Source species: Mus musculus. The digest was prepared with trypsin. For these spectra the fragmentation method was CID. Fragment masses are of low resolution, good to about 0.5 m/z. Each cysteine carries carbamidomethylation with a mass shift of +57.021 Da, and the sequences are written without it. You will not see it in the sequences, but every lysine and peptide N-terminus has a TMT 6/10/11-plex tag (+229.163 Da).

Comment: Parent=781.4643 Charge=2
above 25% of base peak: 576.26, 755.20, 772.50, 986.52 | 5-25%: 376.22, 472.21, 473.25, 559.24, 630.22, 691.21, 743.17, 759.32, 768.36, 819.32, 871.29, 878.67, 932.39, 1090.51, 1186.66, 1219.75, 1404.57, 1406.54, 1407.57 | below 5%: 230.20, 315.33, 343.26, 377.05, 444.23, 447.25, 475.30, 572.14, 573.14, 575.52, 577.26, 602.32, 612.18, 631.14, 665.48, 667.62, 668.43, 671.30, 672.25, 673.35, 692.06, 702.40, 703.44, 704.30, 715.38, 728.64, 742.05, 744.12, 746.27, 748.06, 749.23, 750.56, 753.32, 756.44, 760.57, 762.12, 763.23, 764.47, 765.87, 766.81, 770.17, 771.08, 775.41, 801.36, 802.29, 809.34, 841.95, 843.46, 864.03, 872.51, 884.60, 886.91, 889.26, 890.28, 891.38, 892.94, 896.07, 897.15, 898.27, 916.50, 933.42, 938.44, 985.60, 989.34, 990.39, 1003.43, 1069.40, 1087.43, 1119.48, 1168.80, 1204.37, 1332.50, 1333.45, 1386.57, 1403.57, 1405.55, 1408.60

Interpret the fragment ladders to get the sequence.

The uncharged mass of the precursor at m/z 781.4643 (2+) is 1560.914 Da.

Reading from the C-terminal end, the y series starts at water plus a proton (19.018):
y1 376.22: +357.20 = K(+229.16)
y2 475.30: +99.08 = V
y3 576.26: +100.96 = T
y4 691.21: +114.95 = D
y5 819.32: +128.11 = Q
y6 932.39: +113.07 = L/I
y7 1003.43: +71.04 = A
y8 1090.51: +87.08 = S
y9 1219.75: +129.24 = E
Last y ion to MH+: 342.17 = L/I with the terminal +229.16

Take a proton (1.007) as the start and read the b series from the N-terminus:
b1 343.26: +342.25 = L/I with the terminal +229.16
b2 472.21: +128.95 = E
b4 630.22: +158.01 = a gap that fits A + S, or G + T (order open)
b5 743.17: +112.95 = L/I
b6 871.29: +128.12 = Q
b7 986.52: +115.23 = D
b8 1087.43: +100.91 = T
b9 1186.66: +99.23 = V
Going from the last b ion to the whole peptide (MH+ minus water): 357.25 = K(+229.16)

The peptide in the match is LESALQDTVK, at 1560.913 Da by calculation. Note that the steps do not separate L from I.

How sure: 99%
Fragment ions:
  343.26 b1
  376.22 y1
  377.05 y1 isotope
  444.23 a2
  472.21 b2
  475.30 y2
  576.26 y3
  577.26 y3 isotope
  630.22 b4
  631.14 b4 isotope
  673.35 y4-H2O
  691.21 y4
  692.06 y4 isotope
  743.17 b5
  744.12 b5 isotope
  772.50 p-H2O++
  801.36 y5-H2O
  802.29 y5-NH3
  819.32 y5
  871.29 b6
  932.39 y6
  933.42 y6 isotope
  986.52 b7
  1003.43 y7
  1087.43 b8
  1090.51 y8
  1186.66 b9
  1219.75 y9